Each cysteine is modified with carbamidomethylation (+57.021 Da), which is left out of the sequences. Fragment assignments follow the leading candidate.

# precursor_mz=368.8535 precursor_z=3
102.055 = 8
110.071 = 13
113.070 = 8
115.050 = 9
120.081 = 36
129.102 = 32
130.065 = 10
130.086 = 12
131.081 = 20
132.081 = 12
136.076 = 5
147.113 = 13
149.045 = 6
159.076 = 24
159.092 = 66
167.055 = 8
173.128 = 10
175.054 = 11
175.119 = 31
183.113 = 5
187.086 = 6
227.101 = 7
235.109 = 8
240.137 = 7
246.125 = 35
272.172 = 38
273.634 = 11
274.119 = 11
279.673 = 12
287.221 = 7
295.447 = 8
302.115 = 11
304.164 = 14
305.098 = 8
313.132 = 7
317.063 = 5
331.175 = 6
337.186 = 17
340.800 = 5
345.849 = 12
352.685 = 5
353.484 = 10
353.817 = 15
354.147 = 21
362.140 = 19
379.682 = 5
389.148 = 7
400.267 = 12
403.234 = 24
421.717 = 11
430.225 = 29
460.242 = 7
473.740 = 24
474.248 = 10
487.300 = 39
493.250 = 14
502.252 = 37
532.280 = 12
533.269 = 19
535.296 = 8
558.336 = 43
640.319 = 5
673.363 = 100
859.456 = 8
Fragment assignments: 131.081 -> a(2); 159.076 -> b(2); 159.092 -> imm W; 175.119 -> y(1); 246.125 -> int SW-CO; 272.172 -> y(2); 274.119 -> int SW; 279.673 -> y(5)++; 302.115 -> int WD; 337.186 -> y(6)++; 389.148 -> int SWD; 400.267 -> y(3); 430.225 -> y(7)++; 473.740 -> y(8)++; 487.300 -> y(4); 493.250 -> y(9)-H2O++; 502.252 -> y(9)++; 558.336 -> y(5); 673.363 -> y(6)
Suggested sequence: TGSWDASKPR
Est. probability: 0.99
Mods: none
Theoretical neutral mass: 1103.5360 Da
Matched intensity: 54%
Backbone bonds with an ion: 9 of 9
Source protein: Thyroglobulin (TG, P01266)
Residues: 2252-2261
Taxon: Homo sapiens
Neutral mass: 1103.539 Da

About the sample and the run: Organism(s): Homo sapiens. Acquired with HCD fragmentation.